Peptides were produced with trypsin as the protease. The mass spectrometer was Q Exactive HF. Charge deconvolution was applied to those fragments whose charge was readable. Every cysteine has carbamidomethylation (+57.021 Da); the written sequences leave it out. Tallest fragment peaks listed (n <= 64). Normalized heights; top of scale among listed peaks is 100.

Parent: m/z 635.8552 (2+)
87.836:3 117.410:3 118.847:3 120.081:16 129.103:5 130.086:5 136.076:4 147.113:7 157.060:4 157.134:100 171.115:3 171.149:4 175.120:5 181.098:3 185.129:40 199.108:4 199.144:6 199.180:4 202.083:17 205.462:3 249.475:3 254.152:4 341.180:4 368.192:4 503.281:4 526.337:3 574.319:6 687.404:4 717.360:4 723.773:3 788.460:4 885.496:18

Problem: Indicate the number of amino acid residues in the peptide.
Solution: Its length is 12 residues.

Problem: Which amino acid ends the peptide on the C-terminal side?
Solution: Lysine, K.

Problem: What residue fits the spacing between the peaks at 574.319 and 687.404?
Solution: It works out to 113.085, which fits leucine or isoleucine (L/I) (residue mass 113.084).

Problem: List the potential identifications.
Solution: AISNPTLANIEK [very strong, 99%]

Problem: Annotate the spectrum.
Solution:
| m/z | ion |
|---|---|
| 129.103 | y1-H2O |
| 130.086 | y1-NH3 |
| 147.113 | y1 |
| 157.134 | a2 |
| 171.115 | internal PT-CO |
| 181.098 | internal PT-H2O |
| 185.129 | b2 |
| 199.108 | internal PT |
| 202.083 | internal SN |
| 254.152 | b3-H2O |
| 368.192 | b4-H2O |
| 503.281 | y4 |
| 574.319 | y5 |
| 687.404 | y6 |
| 788.460 | y7 |
| 885.496 | y8 |